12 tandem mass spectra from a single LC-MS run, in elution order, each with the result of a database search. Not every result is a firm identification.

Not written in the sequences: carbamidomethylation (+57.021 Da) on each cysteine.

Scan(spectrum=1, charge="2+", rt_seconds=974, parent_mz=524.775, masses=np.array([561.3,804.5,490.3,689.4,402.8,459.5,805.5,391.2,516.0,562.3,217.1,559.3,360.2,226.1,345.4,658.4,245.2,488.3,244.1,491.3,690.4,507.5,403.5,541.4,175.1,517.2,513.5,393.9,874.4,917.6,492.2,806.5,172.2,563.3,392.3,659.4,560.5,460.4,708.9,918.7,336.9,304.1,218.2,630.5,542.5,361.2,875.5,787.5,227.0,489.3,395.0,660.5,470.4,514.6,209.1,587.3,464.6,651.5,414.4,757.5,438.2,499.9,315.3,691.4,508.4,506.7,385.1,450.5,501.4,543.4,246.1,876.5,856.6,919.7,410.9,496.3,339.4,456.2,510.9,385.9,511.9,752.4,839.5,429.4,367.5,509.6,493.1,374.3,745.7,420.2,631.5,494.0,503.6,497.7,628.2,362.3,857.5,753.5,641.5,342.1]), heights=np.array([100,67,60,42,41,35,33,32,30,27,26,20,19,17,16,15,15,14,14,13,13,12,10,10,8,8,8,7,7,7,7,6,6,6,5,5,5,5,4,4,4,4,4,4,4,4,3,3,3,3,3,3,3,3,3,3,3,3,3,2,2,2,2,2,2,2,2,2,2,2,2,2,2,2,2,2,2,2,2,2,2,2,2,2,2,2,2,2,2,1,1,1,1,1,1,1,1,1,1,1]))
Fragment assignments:
175.1 → y1
304.1 → y2
391.2 → y3
490.3 → y4
561.3 → y5
689.4 → y6
345.4 → y6^2
804.5 → y7
402.8 → y7^2
917.6 → y8
459.5 → y8^2
245.2 → b2
360.2 → b3
488.3 → b4
559.3 → b5
658.4 → b6
874.4 → b8
787.5 → y7-NH3
470.4 → b4-H2O
541.4 → b5-H2O
217.1 → a2
516.0 → precursor-H2O^2
361.2 → b3 13C
392.3 → y3 13C
489.3 → b4 13C
491.3 → y4 13C
542.5 → b5-H2O 13C
562.3 → y5 13C
659.4 → b6 13C
690.4 → y6 13C
805.5 → y7 13C
875.5 → b8 13C
918.7 → y8 13C
Best hit: MLDKAVSER, firm
Modified residues: none
Elemental formula: C43H77N13O15S

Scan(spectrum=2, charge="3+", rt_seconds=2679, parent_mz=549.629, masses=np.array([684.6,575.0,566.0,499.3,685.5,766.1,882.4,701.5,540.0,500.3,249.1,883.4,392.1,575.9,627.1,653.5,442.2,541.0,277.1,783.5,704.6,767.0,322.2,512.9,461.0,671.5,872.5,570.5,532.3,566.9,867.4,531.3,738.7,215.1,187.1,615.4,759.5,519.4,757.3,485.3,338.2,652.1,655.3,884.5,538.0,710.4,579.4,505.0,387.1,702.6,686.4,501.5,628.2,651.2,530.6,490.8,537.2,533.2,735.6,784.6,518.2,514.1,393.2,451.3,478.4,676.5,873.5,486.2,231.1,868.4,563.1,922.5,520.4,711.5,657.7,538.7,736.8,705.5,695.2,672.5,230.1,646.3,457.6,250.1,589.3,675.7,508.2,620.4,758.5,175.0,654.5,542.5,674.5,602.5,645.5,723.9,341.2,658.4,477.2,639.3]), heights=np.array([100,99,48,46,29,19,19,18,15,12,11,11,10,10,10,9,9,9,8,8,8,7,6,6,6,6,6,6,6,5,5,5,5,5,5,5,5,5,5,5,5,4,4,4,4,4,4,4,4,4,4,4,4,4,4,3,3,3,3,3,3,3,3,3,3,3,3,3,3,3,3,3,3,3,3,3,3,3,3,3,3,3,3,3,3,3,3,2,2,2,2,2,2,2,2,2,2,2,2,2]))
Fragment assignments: none made
Best hit: unassigned

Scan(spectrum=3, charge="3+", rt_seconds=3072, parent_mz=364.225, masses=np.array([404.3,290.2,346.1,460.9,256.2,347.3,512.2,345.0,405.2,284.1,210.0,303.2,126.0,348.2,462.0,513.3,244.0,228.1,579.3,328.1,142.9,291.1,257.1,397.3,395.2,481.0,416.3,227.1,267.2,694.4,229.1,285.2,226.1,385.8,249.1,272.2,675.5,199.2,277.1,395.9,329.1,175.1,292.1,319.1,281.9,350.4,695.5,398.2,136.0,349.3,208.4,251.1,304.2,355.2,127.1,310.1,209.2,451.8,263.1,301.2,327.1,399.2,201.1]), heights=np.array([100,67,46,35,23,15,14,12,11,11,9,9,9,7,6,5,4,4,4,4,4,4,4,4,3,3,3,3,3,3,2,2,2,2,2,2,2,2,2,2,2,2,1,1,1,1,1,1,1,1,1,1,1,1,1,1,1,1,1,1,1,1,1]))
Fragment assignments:
303.2 → y2
416.3 → y3
579.3 → y4
290.2 → y4^2
694.4 → y5
404.3 → y6^2
460.9 → y7^2
284.1 → b2
397.3 → b3
512.2 → b4
267.2 → b2-NH3
256.2 → a2
398.2 → b3 13C
513.3 → b4 13C
695.5 → y5 13C
Best hit: K[+42.0106]LLDYLKR, firm
Modified residues: acetylation on K1
Elemental formula: C51H87N13O13

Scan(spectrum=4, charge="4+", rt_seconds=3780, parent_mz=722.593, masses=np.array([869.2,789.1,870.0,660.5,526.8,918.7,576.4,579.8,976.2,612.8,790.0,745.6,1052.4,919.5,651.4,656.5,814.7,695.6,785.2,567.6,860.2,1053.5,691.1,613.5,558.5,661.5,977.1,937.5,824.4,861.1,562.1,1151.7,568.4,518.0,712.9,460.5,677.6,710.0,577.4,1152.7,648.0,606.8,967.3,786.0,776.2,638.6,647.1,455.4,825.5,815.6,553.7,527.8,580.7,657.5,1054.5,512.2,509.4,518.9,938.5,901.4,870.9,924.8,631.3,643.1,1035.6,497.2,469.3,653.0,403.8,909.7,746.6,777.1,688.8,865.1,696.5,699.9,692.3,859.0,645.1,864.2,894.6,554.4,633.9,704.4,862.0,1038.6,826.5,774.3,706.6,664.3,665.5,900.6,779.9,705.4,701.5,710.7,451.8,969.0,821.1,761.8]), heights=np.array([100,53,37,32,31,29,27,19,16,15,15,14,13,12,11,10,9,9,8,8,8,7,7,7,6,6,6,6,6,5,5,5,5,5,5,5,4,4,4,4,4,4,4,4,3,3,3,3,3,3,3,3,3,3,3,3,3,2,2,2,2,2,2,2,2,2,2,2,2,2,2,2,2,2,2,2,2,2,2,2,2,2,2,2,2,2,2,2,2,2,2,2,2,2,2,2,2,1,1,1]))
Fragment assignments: none made
Best hit: no reliable match

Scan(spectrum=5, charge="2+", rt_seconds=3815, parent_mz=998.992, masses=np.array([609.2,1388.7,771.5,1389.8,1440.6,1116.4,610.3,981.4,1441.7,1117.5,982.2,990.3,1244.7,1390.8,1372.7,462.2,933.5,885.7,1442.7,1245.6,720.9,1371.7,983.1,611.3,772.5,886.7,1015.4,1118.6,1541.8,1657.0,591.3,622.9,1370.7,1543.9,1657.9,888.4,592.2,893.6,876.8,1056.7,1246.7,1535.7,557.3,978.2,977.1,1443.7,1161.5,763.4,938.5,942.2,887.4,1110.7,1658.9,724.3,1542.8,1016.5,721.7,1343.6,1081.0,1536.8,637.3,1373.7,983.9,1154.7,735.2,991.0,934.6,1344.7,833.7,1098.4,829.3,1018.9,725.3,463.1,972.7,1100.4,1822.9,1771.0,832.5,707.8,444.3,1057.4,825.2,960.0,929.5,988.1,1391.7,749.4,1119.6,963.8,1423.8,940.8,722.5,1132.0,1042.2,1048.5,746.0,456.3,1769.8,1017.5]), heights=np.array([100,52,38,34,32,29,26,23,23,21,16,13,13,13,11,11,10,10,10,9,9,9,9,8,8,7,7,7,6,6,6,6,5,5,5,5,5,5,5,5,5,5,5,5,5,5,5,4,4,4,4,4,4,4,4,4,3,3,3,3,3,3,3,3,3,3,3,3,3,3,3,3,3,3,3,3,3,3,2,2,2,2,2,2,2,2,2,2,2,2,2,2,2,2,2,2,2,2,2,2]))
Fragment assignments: none made
Best hit: no peptide assigned

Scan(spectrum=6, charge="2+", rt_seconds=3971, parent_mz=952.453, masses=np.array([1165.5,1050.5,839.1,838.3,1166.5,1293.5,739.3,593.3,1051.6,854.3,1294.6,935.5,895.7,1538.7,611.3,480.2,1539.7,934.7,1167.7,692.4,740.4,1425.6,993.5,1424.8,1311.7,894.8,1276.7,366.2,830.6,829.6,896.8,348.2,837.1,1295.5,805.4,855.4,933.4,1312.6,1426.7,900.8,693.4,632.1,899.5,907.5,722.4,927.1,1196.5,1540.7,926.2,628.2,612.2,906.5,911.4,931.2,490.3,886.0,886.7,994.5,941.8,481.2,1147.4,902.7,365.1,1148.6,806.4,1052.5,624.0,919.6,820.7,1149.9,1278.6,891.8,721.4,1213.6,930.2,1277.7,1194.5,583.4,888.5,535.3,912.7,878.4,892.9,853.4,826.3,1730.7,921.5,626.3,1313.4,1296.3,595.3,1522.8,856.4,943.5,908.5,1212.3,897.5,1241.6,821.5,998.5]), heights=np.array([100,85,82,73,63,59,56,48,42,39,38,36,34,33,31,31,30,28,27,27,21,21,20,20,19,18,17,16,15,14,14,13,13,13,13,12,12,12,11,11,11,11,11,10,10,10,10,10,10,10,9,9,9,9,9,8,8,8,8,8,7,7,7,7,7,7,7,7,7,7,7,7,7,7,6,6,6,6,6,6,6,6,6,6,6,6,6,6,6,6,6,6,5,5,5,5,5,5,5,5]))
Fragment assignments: none made
Best hit: no peptide assigned

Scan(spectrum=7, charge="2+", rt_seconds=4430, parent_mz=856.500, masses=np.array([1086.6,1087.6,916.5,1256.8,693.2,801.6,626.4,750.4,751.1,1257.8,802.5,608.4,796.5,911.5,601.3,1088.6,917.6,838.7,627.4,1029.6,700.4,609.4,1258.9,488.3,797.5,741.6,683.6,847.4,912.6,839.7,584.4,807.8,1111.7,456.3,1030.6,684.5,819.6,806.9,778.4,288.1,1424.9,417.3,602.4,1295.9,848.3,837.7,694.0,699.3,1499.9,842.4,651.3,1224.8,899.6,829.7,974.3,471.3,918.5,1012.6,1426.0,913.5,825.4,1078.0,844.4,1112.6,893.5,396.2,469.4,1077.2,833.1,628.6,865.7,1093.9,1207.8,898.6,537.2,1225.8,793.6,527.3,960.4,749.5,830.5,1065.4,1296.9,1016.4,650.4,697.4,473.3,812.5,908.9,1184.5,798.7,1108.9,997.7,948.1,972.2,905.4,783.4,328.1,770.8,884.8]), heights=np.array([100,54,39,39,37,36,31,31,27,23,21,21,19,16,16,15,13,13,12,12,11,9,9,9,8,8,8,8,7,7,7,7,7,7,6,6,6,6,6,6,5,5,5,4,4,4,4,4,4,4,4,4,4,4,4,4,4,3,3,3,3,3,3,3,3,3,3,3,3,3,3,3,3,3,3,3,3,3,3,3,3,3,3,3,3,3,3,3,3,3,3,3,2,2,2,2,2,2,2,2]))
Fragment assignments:
288.1 → y2
417.3 → y3
488.3 → y4
601.3 → y5
700.4 → y6
801.6 → y7
916.5 → y8
1029.6 → y9
1086.6 → y10
1256.8 → y11
693.2 → y12^2
1499.9 → y13
750.4 → y13^2
806.9 → y14^2
456.3 → b4
626.4 → b5
683.6 → b6
796.5 → b7
911.5 → b8
1111.7 → b10
1224.8 → b11
1295.9 → b12
1424.9 → b13
471.3 → y4-NH3
584.4 → y5-NH3
783.4 → y7-H2O
898.6 → y8-H2O
741.6 → y13-H2O^2
608.4 → b5-H2O
778.4 → b7-H2O
893.5 → b8-H2O
1207.8 → b11-NH3
847.4 → precursor-H2O^2
602.4 → y5 13C
627.4 → b5 13C
797.5 → b7 13C
802.5 → y7 13C
912.6 → b8 13C
917.6 → y8 13C
1030.6 → y9 13C
1087.6 → y10 13C
1112.6 → b10 13C
1225.8 → b11 13C
1257.8 → y11 13C
1296.9 → b12 13C
1426.0 → b13 13C
Best hit: VIDKK[+42.0106]GIDTVLAELR, firm
Modified residues: acetylation on K5
Elemental formula: C76H134N20O24

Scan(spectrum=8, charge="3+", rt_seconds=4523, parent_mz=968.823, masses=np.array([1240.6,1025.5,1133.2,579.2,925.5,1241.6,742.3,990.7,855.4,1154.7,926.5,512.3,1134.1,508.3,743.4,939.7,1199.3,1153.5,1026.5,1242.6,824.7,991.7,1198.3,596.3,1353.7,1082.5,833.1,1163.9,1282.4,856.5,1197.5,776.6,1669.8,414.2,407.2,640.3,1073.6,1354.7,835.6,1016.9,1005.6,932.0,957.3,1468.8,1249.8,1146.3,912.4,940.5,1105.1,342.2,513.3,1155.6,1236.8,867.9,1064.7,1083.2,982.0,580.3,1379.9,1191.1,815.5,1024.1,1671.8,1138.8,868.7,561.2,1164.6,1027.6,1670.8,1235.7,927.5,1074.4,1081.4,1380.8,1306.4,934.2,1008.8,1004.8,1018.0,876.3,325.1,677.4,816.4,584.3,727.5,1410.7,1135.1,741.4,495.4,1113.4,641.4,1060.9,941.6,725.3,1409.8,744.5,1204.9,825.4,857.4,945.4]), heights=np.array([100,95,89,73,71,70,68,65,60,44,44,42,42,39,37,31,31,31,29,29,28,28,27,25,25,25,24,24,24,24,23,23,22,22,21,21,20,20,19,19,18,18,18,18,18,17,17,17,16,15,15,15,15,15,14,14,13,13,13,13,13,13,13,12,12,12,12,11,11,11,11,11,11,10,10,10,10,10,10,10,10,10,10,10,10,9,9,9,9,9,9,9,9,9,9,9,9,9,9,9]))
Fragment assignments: none made
Best hit: none found

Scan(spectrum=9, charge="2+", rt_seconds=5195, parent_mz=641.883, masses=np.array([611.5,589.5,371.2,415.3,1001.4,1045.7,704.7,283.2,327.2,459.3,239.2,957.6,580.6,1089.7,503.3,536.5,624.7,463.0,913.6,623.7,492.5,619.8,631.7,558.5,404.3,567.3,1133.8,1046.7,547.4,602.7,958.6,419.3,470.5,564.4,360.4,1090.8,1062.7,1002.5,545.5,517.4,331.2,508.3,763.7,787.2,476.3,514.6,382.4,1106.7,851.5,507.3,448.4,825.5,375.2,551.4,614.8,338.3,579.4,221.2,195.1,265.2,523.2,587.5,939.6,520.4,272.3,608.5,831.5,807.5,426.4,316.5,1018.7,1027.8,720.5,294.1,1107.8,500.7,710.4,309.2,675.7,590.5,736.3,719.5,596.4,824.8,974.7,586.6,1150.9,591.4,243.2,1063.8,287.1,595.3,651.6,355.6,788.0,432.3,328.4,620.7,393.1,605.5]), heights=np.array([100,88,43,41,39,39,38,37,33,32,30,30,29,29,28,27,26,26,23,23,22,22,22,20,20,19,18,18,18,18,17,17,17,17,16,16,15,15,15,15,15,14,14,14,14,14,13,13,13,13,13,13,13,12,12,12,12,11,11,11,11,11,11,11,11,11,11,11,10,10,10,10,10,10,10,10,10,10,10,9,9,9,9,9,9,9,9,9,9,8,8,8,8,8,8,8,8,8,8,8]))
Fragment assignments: none made
Best hit: unidentified

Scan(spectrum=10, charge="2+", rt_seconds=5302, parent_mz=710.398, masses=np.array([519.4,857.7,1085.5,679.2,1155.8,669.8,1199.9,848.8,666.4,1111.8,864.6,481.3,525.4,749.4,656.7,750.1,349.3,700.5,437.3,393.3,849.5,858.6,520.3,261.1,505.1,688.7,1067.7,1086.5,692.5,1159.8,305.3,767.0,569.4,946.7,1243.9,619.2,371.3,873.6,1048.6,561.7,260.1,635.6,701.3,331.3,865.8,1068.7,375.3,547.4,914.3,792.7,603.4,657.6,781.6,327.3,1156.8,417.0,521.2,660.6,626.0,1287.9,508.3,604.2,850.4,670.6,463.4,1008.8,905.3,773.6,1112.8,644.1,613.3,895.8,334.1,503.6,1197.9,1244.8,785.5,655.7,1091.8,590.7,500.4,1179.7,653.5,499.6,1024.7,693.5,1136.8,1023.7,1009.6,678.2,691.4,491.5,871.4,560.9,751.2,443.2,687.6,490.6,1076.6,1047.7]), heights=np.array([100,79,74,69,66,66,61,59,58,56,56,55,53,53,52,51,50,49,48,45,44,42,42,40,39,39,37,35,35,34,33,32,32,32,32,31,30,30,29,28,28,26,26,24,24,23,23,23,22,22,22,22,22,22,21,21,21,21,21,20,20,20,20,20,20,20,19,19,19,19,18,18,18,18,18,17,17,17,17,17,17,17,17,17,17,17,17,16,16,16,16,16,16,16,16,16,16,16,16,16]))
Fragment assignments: none made
Best hit: unidentified

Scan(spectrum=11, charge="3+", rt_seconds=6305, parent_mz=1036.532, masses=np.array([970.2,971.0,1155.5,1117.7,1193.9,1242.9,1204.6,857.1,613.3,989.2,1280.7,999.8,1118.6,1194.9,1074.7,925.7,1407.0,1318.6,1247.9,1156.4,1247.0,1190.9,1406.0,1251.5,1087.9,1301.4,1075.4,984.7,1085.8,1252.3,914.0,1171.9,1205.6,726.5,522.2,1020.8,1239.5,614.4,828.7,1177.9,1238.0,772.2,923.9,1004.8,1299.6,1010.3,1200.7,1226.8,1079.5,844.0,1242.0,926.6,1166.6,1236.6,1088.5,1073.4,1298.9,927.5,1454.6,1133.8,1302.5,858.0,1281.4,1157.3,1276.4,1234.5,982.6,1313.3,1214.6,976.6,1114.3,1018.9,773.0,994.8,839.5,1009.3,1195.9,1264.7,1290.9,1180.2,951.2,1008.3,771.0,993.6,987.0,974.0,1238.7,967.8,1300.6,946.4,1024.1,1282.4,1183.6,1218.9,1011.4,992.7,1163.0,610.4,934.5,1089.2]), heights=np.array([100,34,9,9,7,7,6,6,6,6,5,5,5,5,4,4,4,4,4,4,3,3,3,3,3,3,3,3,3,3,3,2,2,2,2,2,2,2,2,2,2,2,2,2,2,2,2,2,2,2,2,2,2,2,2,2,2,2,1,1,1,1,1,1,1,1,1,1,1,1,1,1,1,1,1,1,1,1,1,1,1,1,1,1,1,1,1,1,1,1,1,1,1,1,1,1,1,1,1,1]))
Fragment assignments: none made
Best hit: unknown

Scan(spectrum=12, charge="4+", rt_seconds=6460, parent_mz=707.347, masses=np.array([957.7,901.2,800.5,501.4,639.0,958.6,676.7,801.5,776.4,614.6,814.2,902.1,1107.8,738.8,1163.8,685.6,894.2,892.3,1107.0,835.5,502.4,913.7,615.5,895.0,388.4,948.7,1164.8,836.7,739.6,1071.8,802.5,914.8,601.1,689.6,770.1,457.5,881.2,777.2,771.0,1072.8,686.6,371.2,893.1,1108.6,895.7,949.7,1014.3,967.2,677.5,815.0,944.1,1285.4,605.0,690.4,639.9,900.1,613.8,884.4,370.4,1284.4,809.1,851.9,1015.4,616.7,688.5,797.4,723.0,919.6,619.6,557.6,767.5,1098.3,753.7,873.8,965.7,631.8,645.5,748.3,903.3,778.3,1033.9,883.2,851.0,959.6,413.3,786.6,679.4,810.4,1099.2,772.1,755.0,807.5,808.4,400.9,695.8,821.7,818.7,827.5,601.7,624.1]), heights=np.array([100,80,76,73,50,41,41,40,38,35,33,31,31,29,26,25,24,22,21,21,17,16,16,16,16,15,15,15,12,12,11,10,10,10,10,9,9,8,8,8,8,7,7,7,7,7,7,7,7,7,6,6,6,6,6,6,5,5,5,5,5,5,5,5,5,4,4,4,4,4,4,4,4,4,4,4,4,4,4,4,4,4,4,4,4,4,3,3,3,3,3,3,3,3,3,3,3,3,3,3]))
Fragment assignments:
388.4 → y3
501.4 → y4
614.6 → y5
685.6 → y6
800.5 → y7
913.7 → y8
457.5 → y8^2
809.1 → y14^2
770.1 → b13^2
835.5 → b14^2
901.2 → b15^2
957.7 → b16^2
1071.8 → b18^2
1107.0 → b19^2
1163.8 → b20^2
895.7 → y8-H2O
948.7 → b16-H2O^2
502.4 → y4 13C
615.5 → y5 13C
686.6 → y6 13C
801.5 → y7 13C
914.8 → y8 13C
Best hit: MQDYTLEAEEGRDMMLLDALIQLK, firm
Modified residues: none
Elemental formula: C121H200N30O41S3

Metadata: The digestion used trypsin. The measurements used LTQ Orbitrap Elite as the mass spectrometer and CID for fragmentation. Fragment masses are of low resolution, good to about 0.5 m/z.